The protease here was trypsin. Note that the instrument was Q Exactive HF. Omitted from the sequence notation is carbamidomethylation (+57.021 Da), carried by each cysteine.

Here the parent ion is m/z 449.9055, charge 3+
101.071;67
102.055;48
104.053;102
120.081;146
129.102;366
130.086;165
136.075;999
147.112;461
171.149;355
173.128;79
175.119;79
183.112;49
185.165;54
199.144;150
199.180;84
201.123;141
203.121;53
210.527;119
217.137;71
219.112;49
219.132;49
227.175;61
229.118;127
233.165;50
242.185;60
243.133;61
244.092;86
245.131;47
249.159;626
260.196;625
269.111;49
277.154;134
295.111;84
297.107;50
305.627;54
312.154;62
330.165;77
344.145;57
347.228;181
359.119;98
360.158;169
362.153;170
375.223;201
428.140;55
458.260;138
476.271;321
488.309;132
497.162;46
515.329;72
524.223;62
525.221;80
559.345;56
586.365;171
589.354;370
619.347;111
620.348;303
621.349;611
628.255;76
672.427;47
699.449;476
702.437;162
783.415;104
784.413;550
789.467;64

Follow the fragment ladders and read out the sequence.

The precursor, m/z 449.9055 with charge state 3+, has neutral mass 1346.695 Da.

Beginning at water plus a proton (19.018), read the y ions from the C-terminus:
y1 147.112: +128.094 = K
y2 260.196: +113.084 = L/I
y3 347.228: +87.032 = S
y4 476.271: +129.043 = E
y5 589.354: +113.083 = L/I
y6 702.437: +113.083 = L/I
y7 789.467: +87.030 = S
Step from the final y ion to the whole peptide (MH+): 558.23 = a gap (residues unknown)

b ions: N-terminus first, starting mass one proton (1.007):
b2 229.118: +228.111 = a gap consistent with D + L/I, or E + V, or M + P
b3 344.145: +115.027 = D

The complement of y 789.467 lies 215.10 from b 344.145: a gap consistent with N + T, or Q + S

Together the steps give [228.111]D[215.10]SLLESLK, with each open stretch written as its mass. Leu and Ile weigh the same, so both are written L.

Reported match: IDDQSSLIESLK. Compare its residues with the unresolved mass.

ID accounts for the 228.111 gap (calc. 228.111).
QS accounts for the 215.10 gap (calc. 215.091).
Peptide mass: 1346.693 Da (calculated).

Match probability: 99%
Peak labels:
m/z 147.112: y1
m/z 260.196: y2
m/z 347.228: y3
m/z 476.271: y4
m/z 589.354: y5
m/z 702.437: y6
m/z 789.467: y7
m/z 229.118: b2
m/z 344.145: b3
m/z 129.102: y1-H2O
m/z 130.086: y1-NH3
m/z 242.185: y2-H2O
m/z 458.260: y4-H2O
m/z 628.255: b6-H2O
m/z 201.123: a2
m/z 312.154: internal IES-H2O
m/z 330.165: internal IES
m/z 359.119: internal DDQ
m/z 101.071: imm. Q
m/z 102.055: imm. E